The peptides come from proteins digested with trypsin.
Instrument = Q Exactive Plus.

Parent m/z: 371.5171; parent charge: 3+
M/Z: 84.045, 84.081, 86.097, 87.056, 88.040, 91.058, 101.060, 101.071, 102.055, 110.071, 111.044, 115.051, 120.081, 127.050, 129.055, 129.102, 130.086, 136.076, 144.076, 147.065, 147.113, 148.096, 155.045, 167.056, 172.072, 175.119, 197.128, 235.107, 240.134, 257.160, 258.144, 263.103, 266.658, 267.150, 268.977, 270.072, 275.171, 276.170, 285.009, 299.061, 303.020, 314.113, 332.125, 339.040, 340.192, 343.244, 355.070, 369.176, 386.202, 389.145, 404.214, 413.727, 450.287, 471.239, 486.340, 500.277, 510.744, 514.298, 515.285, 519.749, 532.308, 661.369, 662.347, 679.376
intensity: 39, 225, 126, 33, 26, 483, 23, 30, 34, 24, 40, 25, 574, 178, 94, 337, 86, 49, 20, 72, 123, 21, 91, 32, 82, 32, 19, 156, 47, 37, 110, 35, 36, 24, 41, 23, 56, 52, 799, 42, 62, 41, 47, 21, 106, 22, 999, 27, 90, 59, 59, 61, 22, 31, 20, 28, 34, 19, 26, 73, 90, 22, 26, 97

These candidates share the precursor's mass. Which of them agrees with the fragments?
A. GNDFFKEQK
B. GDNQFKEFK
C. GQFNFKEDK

A, that is, GNDFFKEQK.

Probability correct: 0.99
Matched peaks: 147.113 y1 +K, 275.171 y2 +Q, 404.214 y3 +E, 532.308 y4 +K, 266.658 y4(2+), 679.376 y5 +F, 340.192 y5(2+), 413.727 y6(2+) +F, 471.239 y7(2+) +D, 172.072 b2 +GN, 129.102 y1-18, 130.086 y1-17, 257.160 y2-18, 258.144 y2-17, 386.202 y3-18, 514.298 y4-18, 515.285 y4-17, 661.369 y5-18, 662.347 y5-17, 519.749 y8-17(2+), 155.045 b2-17, 270.072 b3-17, 144.076 a2, 84.045 E-18 immonium, 84.081 K-17 immonium, 87.056 N immonium, 88.040 D immonium, 101.071 Q immonium, 102.055 E immonium, 120.081 F immonium